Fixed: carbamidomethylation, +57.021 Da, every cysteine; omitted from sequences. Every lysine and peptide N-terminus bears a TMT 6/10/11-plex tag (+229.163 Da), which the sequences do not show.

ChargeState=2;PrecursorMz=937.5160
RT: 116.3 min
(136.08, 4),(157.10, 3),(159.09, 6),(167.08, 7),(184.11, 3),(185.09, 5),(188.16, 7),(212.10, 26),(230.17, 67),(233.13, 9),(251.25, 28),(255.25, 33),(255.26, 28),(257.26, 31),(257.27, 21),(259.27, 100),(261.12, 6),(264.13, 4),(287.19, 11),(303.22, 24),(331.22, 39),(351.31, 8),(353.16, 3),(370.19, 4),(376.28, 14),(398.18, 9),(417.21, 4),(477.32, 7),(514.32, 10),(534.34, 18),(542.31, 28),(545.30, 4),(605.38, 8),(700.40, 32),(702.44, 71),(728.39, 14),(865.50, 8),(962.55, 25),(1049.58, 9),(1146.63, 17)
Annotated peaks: 376.28 [y1+], 477.32 [y2+], 534.34 [y3+], 605.38 [y4+], 702.44 [y5+], 865.50 [y6+], 962.55 [y7+], 1049.58 [y8+], 1146.63 [y9+], 331.22 [b1+], 542.31 [b3+], 728.39 [b4+], 303.22 [a1+], 514.32 [a3+], 700.40 [a4+], 398.18 [internal PNW], 136.08 [Y immonium], 159.09 [W immonium], 230.17 [cleaved tag]
Assignment: TPNWPSPYPAGTK [99%]
Molecular formula: C82[13C]8H134N18[15N]2O23
Calculated monoisotopic mass: 1873.0140 Da
Explained intensity: 54%
Backbone bonds with an ion: 11 of 12
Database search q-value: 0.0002

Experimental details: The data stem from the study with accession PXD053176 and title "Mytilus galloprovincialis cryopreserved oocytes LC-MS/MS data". Species sampled: Mytilus galloprovincialis. Conditions of this sample: material: oocytes; multiplexed conditions: seawater control, DMSO 1.5 M, ethylene glycol 1.5 M, each cryoprotectant with flash freezing or monitored slow freezing; fraction: 6. Proteolysis was carried out with trypsin. Instrument = LTQ Orbitrap Elite.